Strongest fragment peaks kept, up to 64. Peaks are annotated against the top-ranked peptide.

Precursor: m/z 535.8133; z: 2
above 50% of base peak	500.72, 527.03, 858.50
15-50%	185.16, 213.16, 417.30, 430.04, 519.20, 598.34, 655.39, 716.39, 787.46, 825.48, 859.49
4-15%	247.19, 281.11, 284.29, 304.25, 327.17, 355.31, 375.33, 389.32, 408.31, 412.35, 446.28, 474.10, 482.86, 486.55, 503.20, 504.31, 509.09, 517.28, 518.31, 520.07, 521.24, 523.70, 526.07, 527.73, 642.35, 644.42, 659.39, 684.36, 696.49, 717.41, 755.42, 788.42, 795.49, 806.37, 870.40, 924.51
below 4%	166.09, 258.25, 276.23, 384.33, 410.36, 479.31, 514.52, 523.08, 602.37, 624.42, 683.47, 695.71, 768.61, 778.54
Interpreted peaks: 276.23: y2; 375.33: y3; 602.37: y5; 659.39: y6; 716.39: y7; 787.46: y8; 858.50: y9; 430.04: y9^2; 486.55: y10^2; 213.16: b2; 284.29: b3; 355.31: b4; 412.35: b5; 696.49: b8; 795.49: b9; 924.51: b10; 258.25: y2-H2O; 642.35: y6-NH3; 778.54: b9-NH3; 185.16: a2; 327.17: a4; 384.33: a5; 527.03: parent-H2O^2; 717.41: y7 13C; 788.42: y8 13C; 859.49: y9 13C
Candidate peptides:
1. VIAAGGQVVEK (very high)
Chemical formula: C47H83N13O15
Mass error: -1.0 ppm
Cleavages seen: 9 of 10
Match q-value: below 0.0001
Precursor neutral mass: 1069.612 Da
Order not shown by the fragments: Q7-V8

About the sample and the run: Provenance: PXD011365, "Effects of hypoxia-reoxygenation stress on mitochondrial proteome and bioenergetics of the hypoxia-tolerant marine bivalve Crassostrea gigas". The sample originates from Magallana gigas. Recorded for this sample: material: gill mitochondria; extract: phosphoprotein-enriched mitochondrial proteins. Peptides were produced with trypsin as the protease. Fragment m/z values are accurate only to about 0.5.